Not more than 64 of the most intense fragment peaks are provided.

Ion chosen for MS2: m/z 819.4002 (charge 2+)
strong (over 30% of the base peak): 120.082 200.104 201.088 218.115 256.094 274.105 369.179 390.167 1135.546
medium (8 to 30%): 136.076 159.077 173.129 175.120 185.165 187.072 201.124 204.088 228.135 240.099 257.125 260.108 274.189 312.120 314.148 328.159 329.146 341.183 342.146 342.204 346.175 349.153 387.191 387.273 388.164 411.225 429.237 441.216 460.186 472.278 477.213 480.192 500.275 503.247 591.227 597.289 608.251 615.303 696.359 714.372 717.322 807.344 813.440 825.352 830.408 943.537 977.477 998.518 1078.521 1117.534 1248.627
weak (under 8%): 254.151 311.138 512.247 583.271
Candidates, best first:
* DASLLDVVQGYMQQA [0.99]
PTMs: none | Calculated mass: 1636.7767 Da | Bond coverage: 11 of 14 | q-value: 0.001 | Measured neutral mass: 1636.786 Da | Stretches of unproven order: D1-A2, Q9-G10, Q14-A15
Fragment assignments: 136.076 (immonium Y), 159.077 (a2), 187.072 (b2), 200.104 (y2-H2O), 201.088 (y2-NH3), 218.115 (y2), 256.094 (b3-H2O), 274.105 (b3), 329.146 (y3-NH3), 342.204 (internal LLD), 346.175 (y3), 349.153 (internal QGY), 369.179 (b4-H2O), 387.191 (b4), 388.164 (internal MQQ), 429.237 (internal SLLD), 460.186 (y4-NH3), 472.278 (a5), 477.213 (y4), 480.192 (internal QGYM), 500.275 (b5), 597.289 (b6-H2O), 615.303 (b6), 696.359 (b7-H2O), 714.372 (b7), 813.440 (b8), 998.518 (b10)

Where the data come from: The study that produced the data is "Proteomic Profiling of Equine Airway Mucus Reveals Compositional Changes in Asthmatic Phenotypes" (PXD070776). Sample: Equus caballus. Sample details: material: airway mucus from bronchoalveolar lavage fluid; extract: Alcian Blue precipitated mucus pellet, FASP tryptic digest. Enzyme used for proteolysis: trypsin. Acquisition details: instrument Q Exactive HF, fragmentation HCD.